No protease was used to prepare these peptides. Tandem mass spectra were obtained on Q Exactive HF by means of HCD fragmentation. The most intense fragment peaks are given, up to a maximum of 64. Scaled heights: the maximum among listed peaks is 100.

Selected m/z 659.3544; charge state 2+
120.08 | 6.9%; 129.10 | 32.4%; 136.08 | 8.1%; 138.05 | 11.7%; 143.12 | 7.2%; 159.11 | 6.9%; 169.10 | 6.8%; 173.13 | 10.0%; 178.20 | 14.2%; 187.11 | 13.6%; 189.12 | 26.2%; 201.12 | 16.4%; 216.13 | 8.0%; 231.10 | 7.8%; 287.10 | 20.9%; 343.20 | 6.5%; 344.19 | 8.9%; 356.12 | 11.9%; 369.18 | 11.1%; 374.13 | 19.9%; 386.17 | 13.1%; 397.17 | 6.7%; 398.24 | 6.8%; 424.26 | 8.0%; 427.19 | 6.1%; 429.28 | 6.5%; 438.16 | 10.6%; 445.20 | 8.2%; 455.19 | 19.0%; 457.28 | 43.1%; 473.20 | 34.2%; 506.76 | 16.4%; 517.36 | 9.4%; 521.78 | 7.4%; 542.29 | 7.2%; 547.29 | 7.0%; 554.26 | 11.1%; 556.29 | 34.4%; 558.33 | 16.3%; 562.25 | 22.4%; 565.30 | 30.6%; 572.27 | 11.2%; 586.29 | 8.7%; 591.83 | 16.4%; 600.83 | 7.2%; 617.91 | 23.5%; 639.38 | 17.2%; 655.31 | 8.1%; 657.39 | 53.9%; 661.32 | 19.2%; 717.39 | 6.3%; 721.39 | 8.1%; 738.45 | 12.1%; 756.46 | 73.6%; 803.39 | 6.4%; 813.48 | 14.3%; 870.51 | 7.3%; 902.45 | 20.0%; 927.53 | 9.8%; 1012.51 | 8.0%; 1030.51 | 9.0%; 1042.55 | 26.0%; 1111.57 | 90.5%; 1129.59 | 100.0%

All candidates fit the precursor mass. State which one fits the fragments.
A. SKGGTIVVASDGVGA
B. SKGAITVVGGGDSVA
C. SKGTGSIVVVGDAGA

Option B.

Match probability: 99%
Marked peaks:
mz,ion
159.11,int SV-28
169.10,int SV-18
173.13,int TV-28
187.11,int SV
189.12,y2
201.12,int TV
216.13,b2
287.10,int GGGD
343.20,int GAIT
344.19,b4
398.24,b9-18^2+
429.28,a5
457.28,b5
521.78,b12^2+
556.29,b13-18^2+
558.33,b6
562.25,y7
565.30,b13^2+
639.38,b7-18
657.39,b7
661.32,y8
738.45,b8-18
756.46,b8
813.48,b9
870.51,b10
927.53,b11
1042.55,b12
1111.57,b13-18
1129.59,b13